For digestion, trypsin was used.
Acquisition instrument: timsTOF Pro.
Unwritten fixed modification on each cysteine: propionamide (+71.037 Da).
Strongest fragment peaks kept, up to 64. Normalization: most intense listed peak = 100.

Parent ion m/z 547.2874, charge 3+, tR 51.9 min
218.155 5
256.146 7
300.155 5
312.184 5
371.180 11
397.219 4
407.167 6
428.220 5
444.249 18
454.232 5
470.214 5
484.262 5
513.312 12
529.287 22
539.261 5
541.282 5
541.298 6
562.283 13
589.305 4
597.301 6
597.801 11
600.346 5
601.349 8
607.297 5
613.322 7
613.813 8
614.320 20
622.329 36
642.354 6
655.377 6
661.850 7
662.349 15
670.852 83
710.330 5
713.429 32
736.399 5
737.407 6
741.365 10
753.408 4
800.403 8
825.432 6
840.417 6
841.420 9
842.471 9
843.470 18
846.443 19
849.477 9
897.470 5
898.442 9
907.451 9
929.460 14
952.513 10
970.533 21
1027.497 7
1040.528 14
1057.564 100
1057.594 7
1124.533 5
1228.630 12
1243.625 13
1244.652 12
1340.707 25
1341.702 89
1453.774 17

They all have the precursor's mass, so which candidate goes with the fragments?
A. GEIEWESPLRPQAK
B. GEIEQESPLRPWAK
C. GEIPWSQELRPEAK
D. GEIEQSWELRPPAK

(C)
b and y ions that find a matching peak: 4 for A, 4 for B, 13 for C and 4 for D.

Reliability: 99%
Labelled peaks:
- 300.155: b3
- 444.249: y4
- 529.287: y9(2+)
- 541.282: p-H2O(3+)
- 600.346: y5
- 613.322: y10-H2O(2+)
- 613.813: y10-NH3(2+)
- 622.329: y10(2+)
- 661.850: y11-H2O(2+)
- 662.349: y11-NH3(2+)
- 670.852: y11(2+)
- 713.429: y6
- 825.432: y7-NH3
- 842.471: y7
- 952.513: y8-H2O
- 970.533: y8
- 1040.528: y9-NH3
- 1057.564: y9
- 1243.625: y10
- 1340.707: y11
- 1453.774: y12